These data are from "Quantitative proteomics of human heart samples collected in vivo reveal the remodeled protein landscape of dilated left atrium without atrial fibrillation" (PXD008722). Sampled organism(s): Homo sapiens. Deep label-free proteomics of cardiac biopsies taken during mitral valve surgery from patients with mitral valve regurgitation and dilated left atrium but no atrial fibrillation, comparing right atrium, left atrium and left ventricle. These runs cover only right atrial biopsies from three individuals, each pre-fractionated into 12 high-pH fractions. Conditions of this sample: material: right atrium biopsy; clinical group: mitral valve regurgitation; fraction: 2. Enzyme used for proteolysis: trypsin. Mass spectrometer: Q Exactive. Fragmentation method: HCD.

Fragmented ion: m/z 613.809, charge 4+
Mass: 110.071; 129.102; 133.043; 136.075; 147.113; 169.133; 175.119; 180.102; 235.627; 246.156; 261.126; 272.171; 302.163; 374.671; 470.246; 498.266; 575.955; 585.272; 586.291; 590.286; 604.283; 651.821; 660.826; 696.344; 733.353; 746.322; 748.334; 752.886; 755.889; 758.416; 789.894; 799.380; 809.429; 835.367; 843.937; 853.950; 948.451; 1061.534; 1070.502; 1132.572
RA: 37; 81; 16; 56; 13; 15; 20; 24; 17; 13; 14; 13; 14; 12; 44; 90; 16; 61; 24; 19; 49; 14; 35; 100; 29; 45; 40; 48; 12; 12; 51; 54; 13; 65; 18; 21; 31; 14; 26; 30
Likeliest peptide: VRENSC[Carbamidomethyl]PVGAHIAILSYN[Deamidated]SHAR [near certain, 99%]
Modified residues: carbamidomethylation on C6 and deamidation on N18; Elemental formula: C104H166N34O33S; Intensity explained: 66%; Bonds covered: 14 of 21; Protein's organism: Homo sapiens
Fragment ions:
110.071	Imm-H
133.043	Imm-C(cam)
136.075	Imm-Y
175.119	y1
235.627	y4 2+
246.156	y2
374.671	y6 2+
470.246	y4
585.272	y5
586.291	b5
604.283	b11 2+
651.821	b12-H2O 2+
660.826	b12 2+
696.344	b13 2+
746.322	b6
748.334	y6
752.886	b14 2+
755.889	y14 2+
809.429	b15 2+
835.367	y7
843.937	b16-H2O 2+
853.950	y16 2+
948.451	y8
1061.534	y9
1070.502	b10
1132.572	y10